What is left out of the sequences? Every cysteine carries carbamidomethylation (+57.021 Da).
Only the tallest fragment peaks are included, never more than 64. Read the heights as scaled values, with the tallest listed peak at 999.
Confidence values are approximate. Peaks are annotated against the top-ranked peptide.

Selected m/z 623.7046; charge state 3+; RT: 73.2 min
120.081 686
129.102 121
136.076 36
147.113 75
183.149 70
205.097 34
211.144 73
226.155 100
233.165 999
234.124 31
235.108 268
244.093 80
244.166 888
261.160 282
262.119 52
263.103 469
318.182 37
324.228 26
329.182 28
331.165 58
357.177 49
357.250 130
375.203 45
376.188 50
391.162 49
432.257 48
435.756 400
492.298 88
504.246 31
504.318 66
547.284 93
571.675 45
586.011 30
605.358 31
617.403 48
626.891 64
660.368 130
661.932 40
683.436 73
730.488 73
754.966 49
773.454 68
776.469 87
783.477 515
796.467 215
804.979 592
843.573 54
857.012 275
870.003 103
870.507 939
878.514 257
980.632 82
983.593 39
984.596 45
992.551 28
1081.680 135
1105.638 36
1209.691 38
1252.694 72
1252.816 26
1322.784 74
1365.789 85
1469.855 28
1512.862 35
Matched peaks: y1 = 147.113 | y2 = 244.166 | y3 = 357.250 | y4 = 504.318 | y5 = 617.403 | y6 = 730.488 | y7 = 843.573 | y8 = 980.632 | y9 = 1081.680 | y10²⁺ = 626.891 | y11²⁺ = 683.436 | y13²⁺ = 776.469 | y14²⁺ = 804.979 | y15²⁺ = 878.514 | y15³⁺ = 586.011 | b2 = 261.160 | b3 = 318.182 | b4 = 375.203 | b5 = 504.246 | b12 = 1365.789 | b13 = 1512.862 | y1-H2O = 129.102 | y2-H2O = 226.155 | y14-NH3²⁺ = 796.467 | y15-NH3²⁺ = 870.003 | a2 = 233.165 | internal-LP-CO = 183.149 | internal-FG = 205.097 | internal-LP = 211.144 | internal-GGE = 244.093 | internal-FGG = 262.119 | internal-GGEI = 357.177 | internal-FGGE = 391.162 | F immonium = 120.081
Hits:
#1 IFGGEIK(carb)THILLFLPK (0.99)
Modifications: carbamylation on K7
Formula: C91H145N21O21
Calculated monoisotopic mass: 1868.0924 Da
Precursor error: -0.2 ppm
Intensity explained: 59%
Source protein: Protein disulfide-isomerase (P4HB, P07237)
Location: 248-263
Taxon: Homo sapiens
Measured neutral mass: 1868.092 Da

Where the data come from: Derived from Homo sapiens. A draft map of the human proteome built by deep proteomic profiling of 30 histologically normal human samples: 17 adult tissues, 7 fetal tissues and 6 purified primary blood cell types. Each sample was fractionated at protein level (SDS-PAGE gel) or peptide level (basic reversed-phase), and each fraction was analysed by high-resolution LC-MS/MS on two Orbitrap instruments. Conditions of this sample: clinical group: histologically normal; time: adult; material: adrenal gland; extract: SDS-PAGE gel protein fractionation; method: gel fractionation, LTQ Orbitrap Velos; fraction: 06. enzyme=trypsin. Peptides were fragmented with HCD.